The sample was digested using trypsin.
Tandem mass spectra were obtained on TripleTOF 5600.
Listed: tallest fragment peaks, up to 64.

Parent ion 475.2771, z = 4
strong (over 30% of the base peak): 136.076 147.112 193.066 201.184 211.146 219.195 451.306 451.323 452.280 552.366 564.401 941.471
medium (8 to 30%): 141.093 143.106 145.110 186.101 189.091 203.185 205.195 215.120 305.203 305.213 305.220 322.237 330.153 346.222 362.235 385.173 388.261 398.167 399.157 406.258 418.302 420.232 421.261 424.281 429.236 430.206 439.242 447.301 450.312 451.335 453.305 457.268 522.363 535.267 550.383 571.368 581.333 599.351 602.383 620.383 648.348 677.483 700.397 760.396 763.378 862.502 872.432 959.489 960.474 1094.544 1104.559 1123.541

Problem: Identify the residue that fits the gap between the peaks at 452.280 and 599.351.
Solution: Delta = 147.071; match: phenylalanine (F) (residue mass 147.068).

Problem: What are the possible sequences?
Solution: (+304.21)-FFTGDSYVILK(+304.21)
Chance of being right: 99%

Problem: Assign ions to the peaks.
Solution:
136.08	immonium Y
305.21	intact tag
424.28	a1
451.32	y1
452.28	b1
564.40	y2
581.33	b2-18
599.35	b2
677.48	y3
700.40	b3
872.43	b5
941.47	b6-18
959.49	b6

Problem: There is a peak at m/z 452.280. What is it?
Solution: Peak m/z 452.280 -> b1: the first residue (F), charge 1+.

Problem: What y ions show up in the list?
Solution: y1, y2 and y3.